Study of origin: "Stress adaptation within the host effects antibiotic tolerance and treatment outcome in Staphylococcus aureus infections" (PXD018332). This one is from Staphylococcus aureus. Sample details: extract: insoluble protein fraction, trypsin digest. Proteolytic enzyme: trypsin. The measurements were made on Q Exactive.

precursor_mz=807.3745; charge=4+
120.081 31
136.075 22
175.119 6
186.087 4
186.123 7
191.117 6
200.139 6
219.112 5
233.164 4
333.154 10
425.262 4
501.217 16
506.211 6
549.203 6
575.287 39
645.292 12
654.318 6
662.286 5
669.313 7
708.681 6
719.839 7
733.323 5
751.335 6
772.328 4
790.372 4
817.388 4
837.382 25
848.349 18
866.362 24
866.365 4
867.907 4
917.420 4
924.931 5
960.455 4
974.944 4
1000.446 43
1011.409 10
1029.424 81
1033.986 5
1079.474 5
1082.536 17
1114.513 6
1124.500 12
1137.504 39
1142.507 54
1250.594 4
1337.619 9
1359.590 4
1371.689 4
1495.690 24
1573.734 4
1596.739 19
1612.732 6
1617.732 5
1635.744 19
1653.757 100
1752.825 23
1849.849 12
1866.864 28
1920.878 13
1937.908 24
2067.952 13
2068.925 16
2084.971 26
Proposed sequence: EQGHDLADYIFANVGTGTSLHYFDGQSQR
Probability: 99%
Competing matches: none in contention
Modified residues: none | Chemical formula: C141H204N40O48 | Monoisotopic mass: 3225.4752 Da | Error: -1.9 ppm | Explained intensity: 85% | Bonds covered: 18 of 28 | Species: Staphylococcus aureus | Measured neutral mass: 3225.469 Da
Peak identities: imm F (120.081) | imm Y (136.075) | y1 (175.119) | int. QG (186.087) | int. FA-CO (191.117) | int. FA (219.112) | int. FAN (333.154) | b9-H2O²⁺ (506.211) | b5-H2O (549.203) | y5 (575.287) | b11²⁺ (645.292) | b6-H2O (662.286) | y11²⁺ (669.313) | y12²⁺ (719.839) | b7-H2O (733.323) | b7 (751.335) | y7 (837.382) | b8-H2O (848.349) | b8 (866.365) | y16-H2O²⁺ (867.907) | y17-H2O²⁺ (924.931) | y18-H2O²⁺ (960.455) | y8 (1000.446) | b9-H2O (1011.409) | b9 (1029.424) | y19-H2O²⁺ (1033.986) | a10 (1114.513) | b10-H2O (1124.500) | y9 (1137.504) | b10 (1142.507) | y10 (1250.594) | y11 (1337.619) | y13 (1495.690) | b14 (1573.734) | y14 (1596.739) | b15-H2O (1612.732) | y15-H2O (1635.744) | y15 (1653.757) | y16 (1752.825) | y17-NH3 (1849.849) | y17 (1866.864) | y18-NH3 (1920.878) | y18 (1937.908) | y19-NH3 (2067.952) | y19 (2084.971)